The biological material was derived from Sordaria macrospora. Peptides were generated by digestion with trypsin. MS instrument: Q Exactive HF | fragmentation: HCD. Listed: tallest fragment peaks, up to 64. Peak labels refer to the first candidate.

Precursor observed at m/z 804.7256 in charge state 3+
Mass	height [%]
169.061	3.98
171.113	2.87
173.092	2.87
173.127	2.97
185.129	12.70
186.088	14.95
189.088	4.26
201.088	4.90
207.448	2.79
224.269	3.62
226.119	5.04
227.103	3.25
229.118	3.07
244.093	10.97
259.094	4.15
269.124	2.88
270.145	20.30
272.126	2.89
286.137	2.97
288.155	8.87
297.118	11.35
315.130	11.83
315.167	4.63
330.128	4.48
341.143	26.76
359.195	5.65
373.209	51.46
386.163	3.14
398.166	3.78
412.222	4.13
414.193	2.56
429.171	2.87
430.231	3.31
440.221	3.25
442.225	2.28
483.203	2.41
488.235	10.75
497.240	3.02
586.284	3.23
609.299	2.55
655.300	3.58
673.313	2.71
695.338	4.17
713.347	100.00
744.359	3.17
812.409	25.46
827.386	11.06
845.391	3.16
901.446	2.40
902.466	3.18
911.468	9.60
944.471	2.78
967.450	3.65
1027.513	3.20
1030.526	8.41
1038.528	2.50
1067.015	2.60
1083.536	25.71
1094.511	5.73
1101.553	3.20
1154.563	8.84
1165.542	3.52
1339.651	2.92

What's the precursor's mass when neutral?
The neutral mass is 2411.155 Da, from (m/z − 1.00728) × 3.

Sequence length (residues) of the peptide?
Residues: 25.

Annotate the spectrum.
[(373.209, "y3 +PEK"), (488.235, "y4 +D"), (713.347, "y6 +PQ"), (812.409, "y7 +V"), (1083.536, "y10 +GDV"), (1154.563, "y11 +A"), (1339.651, "y13 +GQ"), (189.088, "b2 +TS"), (288.155, "b3 +V"), (359.195, "b4 +A"), (430.231, "b5 +A"), (673.313, "b8 +N(deam)GA"), (744.359, "b9 +A"), (845.391, "b10 +T"), (944.471, "b11 +V"), (695.338, "y6-H2O"), (270.145, "b3-H2O"), (412.222, "b5-H2O"), (655.300, "b8-H2O"), (827.386, "b10-H2O"), (171.113, "int. VA"), (173.092, "int. AT"), (186.088, "int. GQ"), (226.119, "int. PQ"), (227.103, "int. PE"), (229.118, "int. VE"), (244.093, "int. QD"), (272.126, "int. GDV"), (297.118, "int. EGQ-H2O"), (315.130, "int. EGQ"), (341.143, "int. PQD")]

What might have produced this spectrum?
* TSVAAN(deam)GAATVEGQAGDVVPQDPEK (0.95)

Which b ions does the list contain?
b2, b3, b4, b5, b8, b9, b10 and b11.